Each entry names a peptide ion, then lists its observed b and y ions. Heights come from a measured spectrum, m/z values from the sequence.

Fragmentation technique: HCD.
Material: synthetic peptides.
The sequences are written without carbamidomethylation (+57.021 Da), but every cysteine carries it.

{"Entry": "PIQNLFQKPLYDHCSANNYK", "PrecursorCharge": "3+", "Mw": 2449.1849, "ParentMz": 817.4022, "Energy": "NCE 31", "MZ": [147.113,211.144,310.176,339.203,424.219,453.246,497.214,538.262,566.330,609.299,636.259,696.331,713.398,741.328,805.375,841.457,856.362,869.404,942.939,969.552,993.421,999.481,1013.994,1056.502,1071.015,1108.448,1271.511,1457.779,1481.648], "intensity": [31,91,35,77,13,57,42,13,43,6,13,40,18,100,48,18,53,13,73,13,49,30,6,49,17,27,21,4,61], "ion": ["y1+","b2+","y2+","b3+","y3+","b4+","y8++","y4+","b5+","y5+","y10++","y6+","b6+","y12++","y13++","b7+","y7+","y14++","y15++","b8+","y8+","y16++","b17++","y17++","b18++","y9+","y10+","b12+","y12+"]}

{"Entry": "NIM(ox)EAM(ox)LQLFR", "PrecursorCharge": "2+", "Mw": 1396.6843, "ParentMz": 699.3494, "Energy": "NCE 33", "MZ": [175.119,228.134,322.187,375.170,412.228,435.271,447.747,504.212,512.268,563.330,575.249,585.786,642.328,676.414,722.285,823.449,835.369,894.487,1023.529,1170.565], "intensity": [88,84,77,61,3,84,3,14,3,91,11,11,3,100,5,62,3,92,92,48], "ion": ["y1+","b2+","y2+","b3+","y6++","y3+","y7++","b4+","y8++","y4+","b5+","y9++","y10++","y5+","b6+","y6+","b7+","y7+","y8+","y9+"]}

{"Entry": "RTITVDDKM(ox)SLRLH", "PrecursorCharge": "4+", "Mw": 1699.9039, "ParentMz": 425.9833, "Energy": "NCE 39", "MZ": [156.077,213.135,236.648,258.156,269.161,269.677,313.193,339.183,371.240,386.710,425.262,450.758,465.256,472.288,508.271,538.346,565.785,571.356,625.378,686.383,772.413,773.424,801.410,900.508,929.505], "intensity": [91,14,2,60,14,4,5,2,100,5,18,9,3,79,5,19,7,26,67,13,16,6,2,1,4], "ion": ["y1+","y3++","b4++","b2+","y2+","y4++","y5++","y8+++","b3+","y6++","y3+","y7++","b8++","b4+","y8++","y4+","y9++","b5+","y5+","b6+","y6+","b13++","b7+","y7+","b8+"]}

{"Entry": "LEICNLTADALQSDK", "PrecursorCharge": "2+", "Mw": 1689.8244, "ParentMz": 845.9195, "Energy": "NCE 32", "MZ": [147.113,243.134,262.140,349.172,356.218,477.230,516.249,590.314,630.292,661.352,668.314,724.856,743.376,776.378,844.423,847.416,915.460,948.463,1061.547,1101.525,1175.590,1335.621,1448.705], "intensity": [6,100,6,29,17,26,6,18,10,33,3,1,7,28,1,47,1,94,28,1,38,29,10], "ion": ["y1+","b2+","y2+","y3+","b3+","y4+","b4+","y5+","b5+","y6+","y12++","y13++","b6+","y7+","b7+","y8+","b8+","y9+","y10+","b10+","y11+","y12+","y13+"]}

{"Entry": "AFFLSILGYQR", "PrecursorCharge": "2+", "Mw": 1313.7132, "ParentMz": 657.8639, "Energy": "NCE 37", "MZ": [175.119,219.113,303.178,366.181,466.241,523.262,566.297,636.346,749.430,836.462,949.547,1096.615], "intensity": [16,59,6,24,7,51,2,52,27,100,44,28], "ion": ["y1+","b2+","y2+","b3+","y3+","y4+","b5+","y5+","y6+","y7+","y8+","y9+"]}

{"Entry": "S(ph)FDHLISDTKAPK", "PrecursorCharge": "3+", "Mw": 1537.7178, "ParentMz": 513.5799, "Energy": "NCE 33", "MZ": [147.113,222.152,244.166,272.676,315.203,330.190,373.706,430.248,443.298,486.790,544.345,555.319,567.160,612.833,659.372,680.244,686.367,746.404,793.328,859.488,972.572,995.387], "intensity": [23,6,48,100,54,5,16,3,21,3,22,18,7,11,16,12,3,40,2,10,5,4], "ion": ["y1+","y4++","y2+","y5++","y3+","y6++","y7++","y8++","y4+","y9++","y5+","y10++","b4+","y11++","y6+","b5+","y12++","y7+","b6+","y8+","y9+","b8+"]}

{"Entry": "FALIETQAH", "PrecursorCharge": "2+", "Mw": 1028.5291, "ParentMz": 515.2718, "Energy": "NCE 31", "MZ": [156.077,219.113,227.114,332.197,349.677,355.172,406.219,445.281,456.220,585.263,698.347,811.431,882.468], "intensity": [23,100,20,40,4,6,5,4,29,83,77,56,17], "ion": ["y1+","b2+","y2+","b3+","y6++","y3+","y7++","b4+","y4+","y5+","y6+","y7+","y8+"]}

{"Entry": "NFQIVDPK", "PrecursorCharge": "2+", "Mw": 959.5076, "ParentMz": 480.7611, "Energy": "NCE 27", "MZ": [147.113,244.166,262.119,359.193,390.177,423.740,458.261,503.261,571.345,602.330,699.404,846.472], "intensity": [4,100,14,8,24,3,11,7,21,1,30,2], "ion": ["y1+","y2+","b2+","y3+","b3+","y7++","y4+","b4+","y5+","b5+","y6+","y7+"]}

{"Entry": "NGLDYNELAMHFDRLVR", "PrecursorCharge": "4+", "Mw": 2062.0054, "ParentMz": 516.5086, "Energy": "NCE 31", "MZ": [172.072,175.119,272.190,285.156,314.847,358.527,387.271,400.183,403.238,419.901,471.767,500.930,537.287,543.373,555.284,572.806,593.626,629.348,693.869,750.891,806.332,832.422,889.936,895.420], "intensity": [19,12,4,10,2,2,1,3,6,3,21,5,26,12,5,100,7,61,39,53,2,12,16,9], "ion": ["b2+","y1+","y4++","b3+","y7+++","y8+++","y3+","b4+","y6++","y10+++","y7++","y12+++","y8++","y4+","y13+++","y9++","y14+++","y10++","y11++","y12++","b7+","y13++","y14++","b15++"]}

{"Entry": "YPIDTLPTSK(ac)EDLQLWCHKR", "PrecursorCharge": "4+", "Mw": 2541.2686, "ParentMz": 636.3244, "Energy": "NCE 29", "MZ": [175.119,261.123,300.655,303.214,374.207,393.695,440.273,450.237,489.234,514.266,518.933,547.944,570.808,590.282,600.303,613.977,628.322,685.354,703.366,777.896,786.383,821.412,822.412,871.936,899.467,901.467,920.462,988.499,1027.525,1140.609,1141.583,1255.636,1384.679], "intensity": [31,21,3,8,7,10,15,11,13,11,18,12,37,39,39,56,61,32,84,64,44,100,35,41,29,12,42,8,14,7,3,5,3], "ion": ["y1+","b2+","y4++","y2+","b3+","y5++","y3+","y6++","b4+","y7++","y11+++","y12+++","y8++","b5+","y4+","y14+++","y9++","y16+++","b6+","y11++","y5+","y12++","b14++","y13++","y6+","b8+","y14++","b9+","y7+","y8+","y18++","y9+","y10+"]}

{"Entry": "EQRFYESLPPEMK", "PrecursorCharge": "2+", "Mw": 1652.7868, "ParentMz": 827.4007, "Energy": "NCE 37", "MZ": [147.113,278.153,407.196,414.210,427.196,504.249,601.301,724.341,853.384,940.416,1053.500,1150.553,1376.648], "intensity": [23,53,5,7,14,46,100,5,29,53,89,5,21], "ion": ["y1+","y2+","y3+","b3+","b6++","y4+","y5+","b5+","b6+","b7+","b8+","b9+","b11+"]}